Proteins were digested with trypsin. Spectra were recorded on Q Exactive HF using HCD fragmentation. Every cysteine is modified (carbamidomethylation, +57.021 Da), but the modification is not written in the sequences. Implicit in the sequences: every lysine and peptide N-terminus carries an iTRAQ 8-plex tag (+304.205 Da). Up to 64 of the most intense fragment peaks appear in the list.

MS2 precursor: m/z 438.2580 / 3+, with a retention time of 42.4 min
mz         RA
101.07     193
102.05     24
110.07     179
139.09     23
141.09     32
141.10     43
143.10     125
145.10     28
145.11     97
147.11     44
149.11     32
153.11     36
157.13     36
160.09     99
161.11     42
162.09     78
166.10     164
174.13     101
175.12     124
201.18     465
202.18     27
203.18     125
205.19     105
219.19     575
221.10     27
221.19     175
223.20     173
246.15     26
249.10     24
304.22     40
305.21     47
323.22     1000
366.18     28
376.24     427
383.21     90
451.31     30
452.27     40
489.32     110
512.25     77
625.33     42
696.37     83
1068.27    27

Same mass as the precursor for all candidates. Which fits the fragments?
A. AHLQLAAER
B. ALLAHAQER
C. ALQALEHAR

Candidate C: ALQALEHAR. Matching the b and y ions to the spectrum gives 2 for A, 3 for B and 8 for C.

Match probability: 99%
Ions assigned: Imm-Q = 101.07, Imm-E = 102.05, Imm-H = 110.07, y1 = 175.12, y2 = 246.15, y3-NH3 = 366.18, b1 = 376.24, y3 = 383.21, b2 = 489.32, y4 = 512.25, y5 = 625.33, y6 = 696.37